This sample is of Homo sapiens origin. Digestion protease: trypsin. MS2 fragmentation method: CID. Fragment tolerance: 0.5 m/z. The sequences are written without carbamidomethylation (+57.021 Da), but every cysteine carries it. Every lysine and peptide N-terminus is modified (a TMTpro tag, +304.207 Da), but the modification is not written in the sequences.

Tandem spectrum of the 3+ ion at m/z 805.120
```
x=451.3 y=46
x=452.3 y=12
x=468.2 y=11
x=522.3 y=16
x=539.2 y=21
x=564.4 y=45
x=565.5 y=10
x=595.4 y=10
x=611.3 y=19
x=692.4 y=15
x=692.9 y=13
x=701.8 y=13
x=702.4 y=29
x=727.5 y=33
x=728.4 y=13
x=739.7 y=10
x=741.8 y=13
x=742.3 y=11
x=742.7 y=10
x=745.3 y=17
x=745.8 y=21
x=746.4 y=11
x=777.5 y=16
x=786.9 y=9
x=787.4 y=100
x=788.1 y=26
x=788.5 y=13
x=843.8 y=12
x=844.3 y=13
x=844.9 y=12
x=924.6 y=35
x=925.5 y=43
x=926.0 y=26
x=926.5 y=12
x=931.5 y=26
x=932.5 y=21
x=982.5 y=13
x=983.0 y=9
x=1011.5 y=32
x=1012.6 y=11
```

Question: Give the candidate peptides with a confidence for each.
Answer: YPLVFSPQM(ox)VGFYIK
Confidence in the match: 99%

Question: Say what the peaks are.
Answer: y1 at 451.3, y1 13C at 452.3, b1 at 468.2, y2 at 564.4, y2 13C at 565.5, b9²⁺ at 692.4, y9²⁺ at 702.4, y3 at 727.5, y3 13C at 728.4, b10²⁺ at 741.8, y10²⁺ at 745.8, b4 at 777.5, b12²⁺ at 843.8, b5 at 924.6, b13²⁺ at 926.0, y5 at 931.5, b14²⁺ at 982.5, b6 at 1011.5

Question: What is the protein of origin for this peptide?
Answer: Small subunit processome component 20 homolog (UTP20, O75691), residues 467 to 481.

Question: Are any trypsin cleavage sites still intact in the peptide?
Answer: No site was missed.